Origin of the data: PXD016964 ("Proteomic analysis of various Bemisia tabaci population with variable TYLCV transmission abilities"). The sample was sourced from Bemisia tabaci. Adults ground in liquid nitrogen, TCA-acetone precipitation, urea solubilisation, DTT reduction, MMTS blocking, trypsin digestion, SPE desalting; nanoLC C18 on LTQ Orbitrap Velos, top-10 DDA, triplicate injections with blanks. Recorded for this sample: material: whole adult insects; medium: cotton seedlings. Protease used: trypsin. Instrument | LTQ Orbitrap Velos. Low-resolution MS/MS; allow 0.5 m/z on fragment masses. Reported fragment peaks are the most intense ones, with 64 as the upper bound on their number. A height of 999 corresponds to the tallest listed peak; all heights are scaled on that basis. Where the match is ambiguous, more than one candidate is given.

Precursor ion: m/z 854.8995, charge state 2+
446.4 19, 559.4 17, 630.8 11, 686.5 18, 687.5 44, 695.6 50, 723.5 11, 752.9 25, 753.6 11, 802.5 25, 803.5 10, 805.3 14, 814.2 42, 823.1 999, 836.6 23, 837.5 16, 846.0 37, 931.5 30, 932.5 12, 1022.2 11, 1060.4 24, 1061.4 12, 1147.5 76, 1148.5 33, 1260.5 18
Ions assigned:
* 687.5 = y6
* 695.6 = y12(2+)
* 752.9 = y13(2+)
* 802.5 = y7
* 803.5 = y7 M+1
* 846.0 = prec-18(2+)
* 931.5 = y8
* 932.5 = y8 M+1
* 1060.4 = y9
* 1061.4 = y9 M+1
* 1147.5 = y10
* 1148.5 = y10 M+1
Putative peptide: GM(ox)DELSEEDKLTVAR
Probability: 99%
Modified residues: oxidation on M2; Chemical formula: C69H117N19O29S; Theoretical neutral mass: 1707.7985 Da; Precursor error: -8.2 ppm; Cleavages seen: 7 of 14; Precursor neutral mass: 1707.784 Da